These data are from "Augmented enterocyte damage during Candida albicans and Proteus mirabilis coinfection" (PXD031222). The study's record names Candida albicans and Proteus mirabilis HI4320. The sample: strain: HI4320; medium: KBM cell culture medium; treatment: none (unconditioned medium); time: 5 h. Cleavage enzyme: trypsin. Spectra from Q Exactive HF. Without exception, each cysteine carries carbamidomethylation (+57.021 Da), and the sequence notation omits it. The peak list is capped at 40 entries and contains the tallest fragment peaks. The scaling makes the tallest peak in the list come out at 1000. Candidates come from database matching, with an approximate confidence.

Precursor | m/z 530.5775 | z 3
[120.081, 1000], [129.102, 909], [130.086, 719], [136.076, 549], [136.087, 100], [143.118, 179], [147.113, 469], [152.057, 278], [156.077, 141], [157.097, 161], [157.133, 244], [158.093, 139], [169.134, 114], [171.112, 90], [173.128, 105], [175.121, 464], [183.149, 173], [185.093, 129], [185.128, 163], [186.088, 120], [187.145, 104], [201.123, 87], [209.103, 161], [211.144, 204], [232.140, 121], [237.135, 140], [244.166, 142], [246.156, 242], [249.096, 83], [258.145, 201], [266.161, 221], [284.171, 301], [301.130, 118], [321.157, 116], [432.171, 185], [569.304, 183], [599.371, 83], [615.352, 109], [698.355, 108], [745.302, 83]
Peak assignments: [(147.113, "y1 +K"), (284.171, "y2 +H"), (569.304, "y5 +DAV"), (698.355, "y6 +E"), (432.171, "b3 +MYH"), (745.302, "b6 +AQN"), (129.102, "y1-H2O"), (130.086, "y1-NH3"), (266.161, "y2-H2O"), (120.081, "imm. F"), (136.076, "imm. Y")]
Candidates: {"MYHAQNFEDAVHK": "confident"}
Elemental formula: C70H100N20O21S; Explained intensity: 51%; From protein: Aldehyde-alcohol dehydrogenase (adhE, B4EXR9); Neutral mass: 1588.711 Da; Residues the ladder does not order: M1-H3, A4-N6, D9-V11